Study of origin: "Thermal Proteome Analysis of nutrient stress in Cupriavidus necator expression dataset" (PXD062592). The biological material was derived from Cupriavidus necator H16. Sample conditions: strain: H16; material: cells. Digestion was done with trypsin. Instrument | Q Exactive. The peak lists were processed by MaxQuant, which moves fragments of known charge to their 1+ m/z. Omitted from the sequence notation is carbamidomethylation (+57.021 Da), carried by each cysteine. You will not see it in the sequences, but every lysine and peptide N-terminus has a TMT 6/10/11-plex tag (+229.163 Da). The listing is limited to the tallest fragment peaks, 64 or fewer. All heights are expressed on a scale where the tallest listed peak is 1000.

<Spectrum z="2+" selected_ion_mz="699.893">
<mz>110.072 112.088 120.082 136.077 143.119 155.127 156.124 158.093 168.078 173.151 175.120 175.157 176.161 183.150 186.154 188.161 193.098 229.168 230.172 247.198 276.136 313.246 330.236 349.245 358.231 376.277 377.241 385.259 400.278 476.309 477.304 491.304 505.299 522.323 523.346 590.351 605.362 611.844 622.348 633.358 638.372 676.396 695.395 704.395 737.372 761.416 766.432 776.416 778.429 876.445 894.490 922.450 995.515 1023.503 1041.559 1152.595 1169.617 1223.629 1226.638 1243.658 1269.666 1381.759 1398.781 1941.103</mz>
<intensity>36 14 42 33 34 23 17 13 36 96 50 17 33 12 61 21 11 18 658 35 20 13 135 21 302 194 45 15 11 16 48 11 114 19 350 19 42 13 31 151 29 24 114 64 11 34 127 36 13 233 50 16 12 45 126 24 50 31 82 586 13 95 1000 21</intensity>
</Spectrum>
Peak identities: y1 +K = 376.277, y2 +F = 523.346, y3 +D = 638.372, y4 +G = 695.395, y5 +A = 766.432, y6 +Q = 894.490, y7 +F = 1041.559, b1 +Q = 358.231, b2 +F = 505.299, b3 +Q = 633.358, b4 +A = 704.395, b5 +G = 761.416, b6 +D = 876.445, b7 +F = 1023.503, a1 = 330.236, a2 = 477.304, a3 = 605.362, a4 = 676.396, a7 = 995.515, p = 1398.781, Imm-F = 120.082, cleaved tag = 230.172
Potential peptides: {"QFQAGDFK": "very strong, 99%"}
Elemental formula: C59[13C]8H101N13[15N]2O17
Backbone bonds with an ion: 7 of 7
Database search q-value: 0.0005
Protein match: Cell division coordinator CpoB (cpoB, Q0K7W7)
Protein positions: 141-148
Species: Cupriavidus necator
Order not fixed by the main ion series: none